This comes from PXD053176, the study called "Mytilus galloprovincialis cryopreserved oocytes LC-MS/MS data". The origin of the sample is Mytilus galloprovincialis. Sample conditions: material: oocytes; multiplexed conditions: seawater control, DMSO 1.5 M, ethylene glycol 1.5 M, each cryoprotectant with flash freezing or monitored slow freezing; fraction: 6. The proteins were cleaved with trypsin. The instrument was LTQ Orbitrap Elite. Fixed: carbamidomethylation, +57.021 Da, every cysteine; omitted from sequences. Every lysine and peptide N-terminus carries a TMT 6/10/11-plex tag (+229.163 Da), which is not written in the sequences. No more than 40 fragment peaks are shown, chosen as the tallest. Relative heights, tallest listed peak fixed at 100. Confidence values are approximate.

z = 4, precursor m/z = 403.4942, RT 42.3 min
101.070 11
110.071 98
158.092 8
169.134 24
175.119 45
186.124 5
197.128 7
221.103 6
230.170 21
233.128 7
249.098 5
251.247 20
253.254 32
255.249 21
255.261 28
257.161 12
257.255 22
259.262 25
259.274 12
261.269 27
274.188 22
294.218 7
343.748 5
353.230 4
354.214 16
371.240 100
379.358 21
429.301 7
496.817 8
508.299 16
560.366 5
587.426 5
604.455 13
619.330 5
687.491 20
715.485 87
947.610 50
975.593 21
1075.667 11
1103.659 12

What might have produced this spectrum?
KQPYQHPVR
Reliability: 0.99
Other contenders: none found

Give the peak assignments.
{"Q immonium": 101.070, "H immonium": 110.071, "y1-NH3": 158.092, "PV-CO internal": 169.134, "y1": 175.119, "y3++": 186.124, "PV internal": 197.128, "whole tag": 230.170, "y2-NH3": 257.161, "y2": 274.188, "b1++": 294.218, "y3-H2O": 353.230, "y3-NH3": 354.214, "y3": 371.240, "y4": 508.299, "b1": 587.426, "y5-NH3": 619.330, "a2": 687.491, "b2": 715.485, "a4": 947.610, "b4": 975.593, "a5": 1075.667, "b5": 1103.659}

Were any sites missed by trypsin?
1, on the C-terminal side of K1.